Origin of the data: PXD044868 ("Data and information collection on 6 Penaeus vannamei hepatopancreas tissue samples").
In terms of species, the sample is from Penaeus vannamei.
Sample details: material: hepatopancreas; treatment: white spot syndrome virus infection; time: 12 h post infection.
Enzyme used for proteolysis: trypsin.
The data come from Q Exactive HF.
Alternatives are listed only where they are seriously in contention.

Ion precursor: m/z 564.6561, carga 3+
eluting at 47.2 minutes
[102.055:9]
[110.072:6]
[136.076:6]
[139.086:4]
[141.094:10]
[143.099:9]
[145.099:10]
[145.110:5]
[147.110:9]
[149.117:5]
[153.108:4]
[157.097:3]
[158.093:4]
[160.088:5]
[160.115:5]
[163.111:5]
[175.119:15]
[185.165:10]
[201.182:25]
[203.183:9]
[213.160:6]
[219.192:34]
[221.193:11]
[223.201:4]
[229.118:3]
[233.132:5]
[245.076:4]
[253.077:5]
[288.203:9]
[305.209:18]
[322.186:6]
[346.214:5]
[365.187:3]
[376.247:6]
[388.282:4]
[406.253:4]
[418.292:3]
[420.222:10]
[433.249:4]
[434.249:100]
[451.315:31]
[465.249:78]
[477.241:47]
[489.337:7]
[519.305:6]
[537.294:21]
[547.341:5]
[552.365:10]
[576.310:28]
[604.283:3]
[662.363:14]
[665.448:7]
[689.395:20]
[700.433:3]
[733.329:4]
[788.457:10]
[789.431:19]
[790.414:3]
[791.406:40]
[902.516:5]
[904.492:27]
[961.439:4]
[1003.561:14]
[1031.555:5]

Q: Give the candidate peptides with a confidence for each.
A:
* (itraq8)-EIDEIVLVGGSTR [0.99]

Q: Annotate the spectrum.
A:
102.055	imm E
157.097	int(VG)
158.093	y1-NH3
175.119	y1
185.165	int(IV-CO)
213.160	int(IV)
229.118	int(ID)
245.076	int(DE)
406.253	a1
420.222	y4
434.249	b1
477.241	y5
547.341	b2
576.310	y6
662.363	b3
689.395	y7
788.457	y8
791.406	b4
904.492	b5
1003.561	b6

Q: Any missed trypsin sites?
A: None.

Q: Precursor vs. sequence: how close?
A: The calculated m/z equals 564.6542; accordingly, the error equals +3.3 ppm.

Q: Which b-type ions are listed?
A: b1, b2, b3, b4, b5 and b6.

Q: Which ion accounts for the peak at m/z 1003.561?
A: The ion b6 gives the peak at m/z 1003.561; it corresponds to the first 6 residues (EIDEIV), charge 1+.